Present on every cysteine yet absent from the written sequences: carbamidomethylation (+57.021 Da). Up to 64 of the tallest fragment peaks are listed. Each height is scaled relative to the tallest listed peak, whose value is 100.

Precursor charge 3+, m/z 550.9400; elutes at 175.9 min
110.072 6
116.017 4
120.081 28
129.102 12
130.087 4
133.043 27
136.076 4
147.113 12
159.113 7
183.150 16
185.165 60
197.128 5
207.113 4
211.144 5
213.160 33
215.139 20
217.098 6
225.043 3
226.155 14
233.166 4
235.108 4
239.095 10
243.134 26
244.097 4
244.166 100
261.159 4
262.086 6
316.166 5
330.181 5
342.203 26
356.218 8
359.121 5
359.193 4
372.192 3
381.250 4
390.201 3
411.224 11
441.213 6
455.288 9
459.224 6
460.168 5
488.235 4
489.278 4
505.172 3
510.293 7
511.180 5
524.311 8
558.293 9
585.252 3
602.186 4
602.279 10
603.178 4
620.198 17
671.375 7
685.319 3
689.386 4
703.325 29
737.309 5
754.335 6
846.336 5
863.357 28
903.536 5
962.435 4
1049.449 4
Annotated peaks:
147.11 → y1 +K
244.17 → y2 +P
359.19 → y3 +D
488.24 → y4 +E
602.28 → y5 +N
703.33 → y6 +T
863.36 → y7 +C
1049.45 → y9 +SV
213.16 → b2 +VI
342.20 → b3 +E
455.29 → b4 +L
689.39 → b6 +FS
129.10 → y1-H2O
130.09 → y1-NH3
226.16 → y2-H2O
585.25 → y5-NH3
685.32 → y6-H2O
846.34 → y7-NH3
671.38 → b6-H2O
185.17 → a2
207.11 → internal FS-CO
215.14 → internal IE-CO
217.10 → internal FS-H2O
233.17 → internal LF-CO
235.11 → internal FS
243.13 → internal IE
261.16 → internal LF
262.09 → internal CT
356.22 → internal IEL
359.12 → internal NED
372.19 → internal ELF-H2O
390.20 → internal ELF
460.17 → internal TNED
505.17 → internal CTNE
120.08 → imm. F
133.04 → imm. C(cam)
Ranked matches:
- VIELFSVCTNEDPK - 0.99
PTMs: only the fixed ones
Molecular formula: C72H115N17O25S
Monoisotopic mass: 1649.7971 Da
Explained intensity: 75%
Protein: Lymphokine-activated killer T-cell-originated protein kinase (PBK, Q96KB5)
Protein positions: 293-306
Species: Homo sapiens
Order taken from the database: V1-I2

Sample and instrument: Sample species: Homo sapiens. The sample: strain: HEK293T; material: cells; method: Q Exactive, data-dependent MS/MS. Protease: trypsin. Acquired with HCD fragmentation.